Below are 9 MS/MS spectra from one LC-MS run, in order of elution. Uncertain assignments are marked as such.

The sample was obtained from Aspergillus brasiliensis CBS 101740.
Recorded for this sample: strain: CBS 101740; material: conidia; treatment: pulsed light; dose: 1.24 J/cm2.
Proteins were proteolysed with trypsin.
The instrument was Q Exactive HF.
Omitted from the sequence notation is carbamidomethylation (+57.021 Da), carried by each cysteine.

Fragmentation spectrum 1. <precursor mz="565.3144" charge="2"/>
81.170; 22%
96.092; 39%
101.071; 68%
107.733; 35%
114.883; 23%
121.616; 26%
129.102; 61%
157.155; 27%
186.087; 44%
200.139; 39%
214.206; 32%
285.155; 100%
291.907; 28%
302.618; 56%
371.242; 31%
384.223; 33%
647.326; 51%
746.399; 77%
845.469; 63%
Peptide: VGQVVEGDAKK
Probability correct: 90%
Competing matches: nothing close
Precursor error: +0.3 ppm | Intensity explained: 63% | Cleavages seen: 3 of 10
Explained peaks: {"y6+": 647.33, "y7+": 746.40, "y8+": 845.47, "b3+": 285.16, "b4+": 384.22, "a2+": 129.10, "GQ internal": 186.09, "AK internal": 200.14, "Q immonium": 101.07}

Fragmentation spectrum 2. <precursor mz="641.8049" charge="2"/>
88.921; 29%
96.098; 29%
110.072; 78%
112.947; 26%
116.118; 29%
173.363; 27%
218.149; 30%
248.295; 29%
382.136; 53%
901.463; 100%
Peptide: DEHPSNANSLAK
Probability correct: 60%
Competing matches: nothing close
Explained peaks: {"y2+": 218.15, "y9+": 901.46, "b3+": 382.14, "H immonium": 110.07}

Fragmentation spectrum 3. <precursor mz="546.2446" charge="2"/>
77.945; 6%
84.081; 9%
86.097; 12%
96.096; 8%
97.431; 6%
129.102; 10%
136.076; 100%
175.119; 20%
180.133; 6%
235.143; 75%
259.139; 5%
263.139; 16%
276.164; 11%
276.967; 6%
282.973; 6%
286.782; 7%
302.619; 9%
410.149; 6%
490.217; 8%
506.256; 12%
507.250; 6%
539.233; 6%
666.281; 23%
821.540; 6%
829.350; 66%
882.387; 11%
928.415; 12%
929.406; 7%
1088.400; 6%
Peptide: YVYCTETR
Probability correct: 99%
Competing matches: nothing close
Precursor error: -0.6 ppm | Intensity explained: 71% | Cleavages seen: 6 of 7
Explained peaks: {"y1+": 175.12, "y2+": 276.16, "y4+": 506.26, "y5+": 666.28, "y6+": 829.35, "y7+": 928.42, "b2+": 263.14, "y2-NH3+": 259.14, "a2+": 235.14, "Y immonium": 136.08}

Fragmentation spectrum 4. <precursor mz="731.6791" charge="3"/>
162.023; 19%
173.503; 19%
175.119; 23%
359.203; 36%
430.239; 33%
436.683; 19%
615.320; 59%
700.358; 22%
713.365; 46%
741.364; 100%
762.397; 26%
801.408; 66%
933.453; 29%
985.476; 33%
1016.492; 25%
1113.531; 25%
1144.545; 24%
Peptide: NSSRPGAAPFQM[Oxidation]GNFGQAPSR
Probability correct: 90%
Competing matches: nothing close
Precursor error: -1.2 ppm | Intensity explained: 76% | Cleavages seen: 9 of 20
Explained peaks: {"y1+": 175.12, "y3+": 359.20, "y4+": 430.24, "y6+": 615.32, "y7+": 762.40, "y9+": 933.45, "b8+": 741.36, "b10+": 985.48, "b11+": 1113.53, "y10-CH4SO+": 1016.49, "y11-CH4SO+": 1144.55, "a8+": 713.37}

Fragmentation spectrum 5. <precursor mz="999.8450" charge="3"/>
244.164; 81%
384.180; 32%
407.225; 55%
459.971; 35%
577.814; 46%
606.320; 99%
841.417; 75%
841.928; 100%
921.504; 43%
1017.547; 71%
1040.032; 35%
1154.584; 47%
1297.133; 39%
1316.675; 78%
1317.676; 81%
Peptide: WRYPSLTIHGINGADPSPNQTTAIYPK
Probability correct: 90%
Competing matches: nothing close
Precursor error: -0.4 ppm | Intensity explained: 74% | Cleavages seen: 8 of 26
Explained peaks: {"y2+": 244.16, "y3+": 407.23, "y8+": 921.50, "y12+": 1316.68, "y22++": 1154.58, "b8+": 1017.55, "b9++": 577.81, "b10++": 606.32, "b15++": 841.42, "y12+ 13C": 1317.68}

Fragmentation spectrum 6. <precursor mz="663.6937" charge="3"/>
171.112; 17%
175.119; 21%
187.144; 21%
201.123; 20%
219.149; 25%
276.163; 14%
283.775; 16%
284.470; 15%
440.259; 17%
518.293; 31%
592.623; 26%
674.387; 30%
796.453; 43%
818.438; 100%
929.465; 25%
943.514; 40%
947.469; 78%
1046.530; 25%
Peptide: VEKPSALAFVEGSGVEITR
Probability correct: 90%
Competing matches: nothing close
Precursor error: +0.7 ppm | Intensity explained: 76% | Cleavages seen: 8 of 18
Explained peaks: {"y1+": 175.12, "y2+": 276.16, "y4+": 518.29, "y6+": 674.39, "y8+": 818.44, "y9+": 947.47, "y10+": 1046.53, "b8+": 796.45, "b9+": 943.51, "y9-H2O+": 929.47, "a2+": 201.12}

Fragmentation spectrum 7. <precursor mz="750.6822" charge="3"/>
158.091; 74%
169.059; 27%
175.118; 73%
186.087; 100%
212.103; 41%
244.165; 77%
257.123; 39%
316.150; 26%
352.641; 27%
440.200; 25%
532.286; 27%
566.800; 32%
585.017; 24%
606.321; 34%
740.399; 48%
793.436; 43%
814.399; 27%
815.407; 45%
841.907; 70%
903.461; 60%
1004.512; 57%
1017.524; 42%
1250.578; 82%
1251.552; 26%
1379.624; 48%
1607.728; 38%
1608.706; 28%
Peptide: NAAGETVDLEDMTYTEVVHR
Probability correct: 90%
Competing matches: nothing close
Precursor error: -1.0 ppm | Intensity explained: 54% | Cleavages seen: 9 of 19
Explained peaks: {"y1+": 175.12, "y6+": 740.40, "y7+": 903.46, "y8+": 1004.51, "y10+": 1250.58, "y11+": 1379.62, "y13+": 1607.73, "b2+": 186.09, "b3+": 257.12, "b2-NH3+": 169.06, "a2+": 158.09, "TVD internal": 316.15}

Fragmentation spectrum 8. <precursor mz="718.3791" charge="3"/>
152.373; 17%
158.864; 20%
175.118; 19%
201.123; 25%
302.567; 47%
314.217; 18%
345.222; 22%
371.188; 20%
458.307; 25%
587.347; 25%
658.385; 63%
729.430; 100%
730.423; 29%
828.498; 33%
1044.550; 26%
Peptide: FYKIDVDDLSEVAAELGIR
Probability correct: 90%
Competing matches: nothing close
Precursor error: +4.8 ppm | Intensity explained: 41% | Cleavages seen: 5 of 18
Explained peaks: {"y1+": 175.12, "y3+": 345.22, "y4+": 458.31, "y5+": 587.35, "y6+": 658.39, "LS internal": 201.12, "EVAA internal": 371.19}

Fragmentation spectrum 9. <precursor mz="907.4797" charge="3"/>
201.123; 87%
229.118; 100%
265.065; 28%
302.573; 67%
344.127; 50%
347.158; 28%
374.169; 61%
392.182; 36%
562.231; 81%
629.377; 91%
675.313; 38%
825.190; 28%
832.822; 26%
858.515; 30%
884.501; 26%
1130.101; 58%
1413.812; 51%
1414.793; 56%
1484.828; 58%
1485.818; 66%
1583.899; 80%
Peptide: EVYAPMDFAIVAGWQAITKPIFPR
Probability correct: 90%
Competing matches: nothing close
Precursor error: -0.9 ppm | Intensity explained: 75% | Cleavages seen: 8 of 23
Explained peaks: {"y5+": 629.38, "y7+": 858.52, "y12+": 1413.81, "y13+": 1484.83, "y14+": 1583.90, "y16++": 884.50, "b2+": 229.12, "b3+": 392.18, "b3-H2O+": 374.17, "a2+": 201.12, "PMD internal": 344.13, "PMDFA internal": 562.23, "PMDFAI internal": 675.31, "y13+ 13C": 1485.82}